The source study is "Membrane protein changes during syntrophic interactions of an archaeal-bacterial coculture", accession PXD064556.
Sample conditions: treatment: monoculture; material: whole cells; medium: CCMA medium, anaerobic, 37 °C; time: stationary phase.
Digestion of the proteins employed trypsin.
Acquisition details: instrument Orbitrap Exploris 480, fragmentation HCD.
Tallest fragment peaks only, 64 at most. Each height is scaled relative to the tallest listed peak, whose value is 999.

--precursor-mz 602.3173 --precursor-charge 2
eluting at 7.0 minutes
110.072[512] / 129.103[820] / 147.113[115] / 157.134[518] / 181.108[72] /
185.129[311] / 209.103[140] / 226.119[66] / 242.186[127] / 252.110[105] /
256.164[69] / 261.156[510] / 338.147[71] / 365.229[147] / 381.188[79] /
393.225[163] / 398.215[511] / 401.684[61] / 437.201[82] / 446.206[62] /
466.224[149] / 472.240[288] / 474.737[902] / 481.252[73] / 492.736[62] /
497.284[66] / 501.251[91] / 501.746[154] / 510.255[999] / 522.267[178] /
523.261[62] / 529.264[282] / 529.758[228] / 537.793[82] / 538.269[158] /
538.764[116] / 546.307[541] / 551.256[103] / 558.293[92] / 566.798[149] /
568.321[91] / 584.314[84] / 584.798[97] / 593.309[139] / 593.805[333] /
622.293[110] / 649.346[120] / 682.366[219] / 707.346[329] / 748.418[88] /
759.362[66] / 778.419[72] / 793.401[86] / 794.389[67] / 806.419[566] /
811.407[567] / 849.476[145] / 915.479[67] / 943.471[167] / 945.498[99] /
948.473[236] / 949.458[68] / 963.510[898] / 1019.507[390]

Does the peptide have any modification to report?
No, none.

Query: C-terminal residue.
Lysine, K.

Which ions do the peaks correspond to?
imm H = 110.072, y1-18 = 129.103, y1 = 147.113, a2 = 157.134, int(AH-28) = 181.108, b2 = 185.129, int(AH) = 209.103, int(HN) = 252.110, b3 = 256.164, y2 = 261.156, int(AHE) = 338.147, a4 = 365.229, y3-17 = 381.188, b4 = 393.225, y3 = 398.215, y8-17(2+) = 466.224, b9(2+) = 472.240, y8(2+) = 474.737, y4 = 497.284, y9-18(2+) = 501.251, y9-17(2+) = 501.746, y9(2+) = 510.255, b5 = 522.267, b10(2+) = 529.264, y10(2+) = 566.798, y5 = 568.321, precursor-18(2+) = 593.309, precursor-17(2+) = 593.805, y6 = 682.366, b7 = 707.346, a8 = 778.419, y7-18 = 793.401, y7-17 = 794.389, b8 = 806.419, y7 = 811.407, a9 = 915.479, b9 = 943.471, y8 = 948.473, y9 = 1019.507

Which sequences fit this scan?
1. AIAHENAVHNK: 99%

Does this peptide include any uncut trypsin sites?
The peptide contains none.

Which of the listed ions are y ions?
y1, y2, y3, y4, y5, y6, y7, y8, y9 and y10.